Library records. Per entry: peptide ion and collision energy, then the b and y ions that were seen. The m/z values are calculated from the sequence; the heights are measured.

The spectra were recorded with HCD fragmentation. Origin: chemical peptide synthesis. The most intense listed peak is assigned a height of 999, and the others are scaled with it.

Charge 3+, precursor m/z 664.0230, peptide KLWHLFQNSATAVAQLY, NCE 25
182.081 534 y1
242.186 6 b2
295.165 383 y2
413.242 11 b6^2
423.224 31 y3
428.266 13 b3
494.261 13 y4
534.293 9 b8^2
565.325 21 b4
577.809 25 b9^2
613.327 39 b10^2
663.851 469 b11^2
664.366 999 y6
678.409 15 b5
699.370 465 b12^2
748.904 721 b13^2
784.423 477 b14^2
825.477 17 b6
848.452 979 b15^2
904.994 277 b16^2
953.536 17 b7

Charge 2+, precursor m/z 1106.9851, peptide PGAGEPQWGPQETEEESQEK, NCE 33
147.113 67 y1
155.081 106 b2
226.119 610 b3
276.155 129 y2
283.140 191 b4
404.214 74 y3
412.183 999 b5
491.246 266 y4
509.235 64 b6
620.289 184 y5
637.294 229 b7
667.291 35 y11^2
749.331 134 y6
788.842 44 y13^2
823.373 281 b8
878.374 82 y7
880.395 109 b9
901.397 280 y15^2
979.421 175 y8
1105.506 33 b11
1108.464 80 y9
1234.549 49 b12
1333.575 336 y11
1335.596 28 b13
1390.597 614 y12
1576.676 263 y13
1801.787 229 y15

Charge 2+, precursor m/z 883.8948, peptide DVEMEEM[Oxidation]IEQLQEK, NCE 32
147.113 256 y1
215.103 999 b2
276.155 291 y2
344.145 881 b3
404.214 311 y3
517.298 357 y4
645.357 402 y5
774.399 712 y6
887.483 452 y7
1034.519 274 y8
1163.561 348 y9
1292.604 320 y10
1423.644 259 y11

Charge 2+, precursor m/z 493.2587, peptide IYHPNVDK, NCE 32
147.113 127 y1
262.140 95 y2
277.155 54 b2
286.656 10 y5^2
313.158 7 b5^2
355.185 511 y6^2
361.208 68 y3
414.214 414 b3
436.717 170 y7^2
475.251 118 y4
511.266 3 b4
572.304 999 y5
625.309 26 b5
709.363 307 y6
724.378 25 b6
839.405 45 b7
872.426 96 y7

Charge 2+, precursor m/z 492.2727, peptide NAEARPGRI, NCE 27
132.102 301 y1
186.087 223 b2
315.130 117 b3
335.211 999 y6^2
426.725 375 b8^2
435.251 128 y8^2
442.277 437 y4
542.268 231 b5
869.495 167 y8

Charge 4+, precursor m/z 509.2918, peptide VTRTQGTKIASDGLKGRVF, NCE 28
166.086 450 y1
201.123 17 b2
303.690 173 y5^2
322.180 23 b6^2
357.224 22 b3
360.232 34 y6^2
388.224 28 y11^3
388.742 999 y7^2
430.922 56 y12^3
436.751 36 b8^2
439.237 22 b13^3
458.272 26 b4
464.605 22 y13^3
478.277 314 y4
483.612 36 y14^3
489.772 66 y9^2
493.293 109 b9^2
525.291 316 y10^2
526.298 40 y15^3
528.812 32 b10^2
559.981 27 y16^3
572.328 36 b11^2
581.833 460 y11^2
586.331 87 b5
606.372 178 y5
612.015 56 y17^3
623.694 47 b18^3
629.841 573 b12^2
643.352 82 b6
645.697 216 y18^3
658.352 175 b13^2
696.404 35 y13^2
714.894 58 b14^2
744.400 135 b7
872.495 38 b8

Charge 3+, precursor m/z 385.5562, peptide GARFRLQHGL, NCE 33
129.066 77 b2
132.102 494 y1
189.123 217 y2
285.167 65 b3
294.672 178 b5^2
326.182 54 y3
351.214 167 b6^2
415.243 999 b7^2
435.751 36 y7^2
483.773 138 b8^2
512.283 197 b9^2
701.421 67 b6
829.479 132 b7

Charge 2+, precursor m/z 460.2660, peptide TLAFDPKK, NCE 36
147.113 84 y1
215.139 300 b2
275.208 138 y2
286.176 42 b3
317.682 4 y5^2
353.200 3 y6^2
372.261 999 y3
487.287 54 y4
634.356 78 y5
705.393 350 y6
818.477 26 y7

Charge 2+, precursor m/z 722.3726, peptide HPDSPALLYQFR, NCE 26
175.119 77 y1
235.119 999 b2
322.187 33 y2
350.146 107 b3
437.178 126 b4
450.246 46 y3
504.287 66 y8^2
547.803 58 y9^2
605.268 16 b6
613.309 151 y4
653.843 749 y11^2
718.352 24 b7
726.393 164 y5
831.436 37 b8
839.477 87 y6
910.515 42 y7
994.499 22 b9
1007.567 405 y8
1094.599 648 y9
1122.558 14 b10
1209.626 769 y10
1269.626 19 b11
1306.679 477 y11

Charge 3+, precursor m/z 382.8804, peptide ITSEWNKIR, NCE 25
175.119 64 y1
215.139 62 b2
265.674 7 y4^2
288.203 65 y2
358.714 126 y5^2
416.298 62 y3
423.235 96 y6^2
466.751 582 y7^2
486.761 19 b8^2
517.275 999 y8^2
530.341 177 y4
716.420 251 y5
845.463 107 y6
859.431 15 b7
932.495 26 y7